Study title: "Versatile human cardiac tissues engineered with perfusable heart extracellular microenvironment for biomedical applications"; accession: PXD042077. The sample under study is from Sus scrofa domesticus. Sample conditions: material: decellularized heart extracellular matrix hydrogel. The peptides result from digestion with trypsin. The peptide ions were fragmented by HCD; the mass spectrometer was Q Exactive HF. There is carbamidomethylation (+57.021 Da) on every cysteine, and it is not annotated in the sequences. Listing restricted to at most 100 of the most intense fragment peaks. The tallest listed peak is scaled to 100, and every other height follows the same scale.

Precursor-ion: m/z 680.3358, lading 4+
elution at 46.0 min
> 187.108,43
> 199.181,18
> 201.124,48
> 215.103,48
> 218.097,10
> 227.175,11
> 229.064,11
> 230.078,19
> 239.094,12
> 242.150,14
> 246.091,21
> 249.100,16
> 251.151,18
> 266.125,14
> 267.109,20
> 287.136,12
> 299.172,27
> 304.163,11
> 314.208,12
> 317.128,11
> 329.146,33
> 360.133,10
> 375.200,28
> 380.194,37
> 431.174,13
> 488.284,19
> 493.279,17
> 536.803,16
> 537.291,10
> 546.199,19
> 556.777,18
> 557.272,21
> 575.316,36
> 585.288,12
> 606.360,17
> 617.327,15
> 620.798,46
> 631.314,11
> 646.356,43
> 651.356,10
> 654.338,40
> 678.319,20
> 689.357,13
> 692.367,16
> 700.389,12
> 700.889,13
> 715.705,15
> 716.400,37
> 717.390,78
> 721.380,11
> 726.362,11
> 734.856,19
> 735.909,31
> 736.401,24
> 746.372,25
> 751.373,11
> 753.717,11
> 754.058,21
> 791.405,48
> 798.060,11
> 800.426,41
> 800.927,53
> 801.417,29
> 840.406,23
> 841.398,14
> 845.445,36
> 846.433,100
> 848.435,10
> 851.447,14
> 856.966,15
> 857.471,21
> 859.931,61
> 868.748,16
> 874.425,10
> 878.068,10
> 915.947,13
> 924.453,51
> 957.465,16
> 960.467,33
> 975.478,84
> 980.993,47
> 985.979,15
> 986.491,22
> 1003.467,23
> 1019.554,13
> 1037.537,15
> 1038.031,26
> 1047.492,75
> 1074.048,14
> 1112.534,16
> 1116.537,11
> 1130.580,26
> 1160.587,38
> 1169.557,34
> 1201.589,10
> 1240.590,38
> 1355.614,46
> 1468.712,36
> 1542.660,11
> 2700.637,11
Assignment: VDNMNALIEHLIDAGHEEAASIAER
Reliability: high
Calculated mass: 2717.3079 Da; Precursor error: +2.3 ppm; Backbone bonds with an ion: 22 of 24; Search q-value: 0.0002; Measured neutral mass: 2717.314 Da
What each peak is:
a2+ 187.108
int(LI-CO) 199.181
int(SI) 201.124
b2+ 215.103
int(NM-CO) 218.097
int(LI) 227.175
int(DN) 230.078
int(NM) 246.091
int(EH-H2O) 249.100
int(HL) 251.151
int(AGH) 266.125
int(EH) 267.109
y2-NH3+ 287.136
int(NAL) 299.172
y2+ 304.163
int(MNA) 317.128
b3+ 329.146
int(NMN) 360.133
y3+ 375.200
int(IEH) 380.194
int(NMNA) 431.174
y4+ 488.284
int(LIEH) 493.279
y10++ 556.777
y5+ 575.316
y11++ 585.288
y12++ 620.798
y6+ 646.356
y18+++ 654.338
y13++ 678.319
y20+++ 715.705
y7+ 717.390
y14++ 734.856
y21+++ 753.717
y21+++ iso1 754.058
y15++ 791.405
y8+ 846.433
y16++ 859.931
y17-NH3++ 915.947
y17++ 924.453
y9-H2O+ 957.465
y9+ 975.478
y18++ 980.993
y19++ 1037.537
y19++ iso1 1038.031
y10+ 1112.534
y11+ 1169.557
y12+ 1240.590
y13+ 1355.614
y14+ 1468.712